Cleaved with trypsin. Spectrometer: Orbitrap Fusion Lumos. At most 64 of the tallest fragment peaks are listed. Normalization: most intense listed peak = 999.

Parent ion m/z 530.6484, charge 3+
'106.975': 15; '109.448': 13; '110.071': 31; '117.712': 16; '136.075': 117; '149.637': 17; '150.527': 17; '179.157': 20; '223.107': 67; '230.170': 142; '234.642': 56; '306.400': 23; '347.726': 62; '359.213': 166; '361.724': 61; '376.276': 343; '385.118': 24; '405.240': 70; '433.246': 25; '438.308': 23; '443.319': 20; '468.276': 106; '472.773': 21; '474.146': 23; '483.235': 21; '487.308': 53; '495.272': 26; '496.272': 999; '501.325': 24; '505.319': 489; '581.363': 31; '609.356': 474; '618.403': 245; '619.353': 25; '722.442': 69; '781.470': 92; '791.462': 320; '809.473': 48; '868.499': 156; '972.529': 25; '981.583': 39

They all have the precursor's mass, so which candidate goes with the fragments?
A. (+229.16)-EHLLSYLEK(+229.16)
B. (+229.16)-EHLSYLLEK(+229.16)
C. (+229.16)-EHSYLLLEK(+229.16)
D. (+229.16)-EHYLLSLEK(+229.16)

A, namely (+229.16)-EHLLSYLEK(+229.16).

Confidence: very high
Peak identities: immonium H (110.07), immonium Y (136.08), intact tag (230.17), b1 (359.21), b4++ (361.72), y1 (376.28), b5++ (405.24), a2 (468.28), y2-H2O (487.31), b2 (496.27), y2 (505.32), a3 (581.36), b3 (609.36), y3 (618.40), b4 (722.44), y4 (781.47), b5-H2O (791.46), b5 (809.47), y5 (868.50), b6 (972.53), y6 (981.58)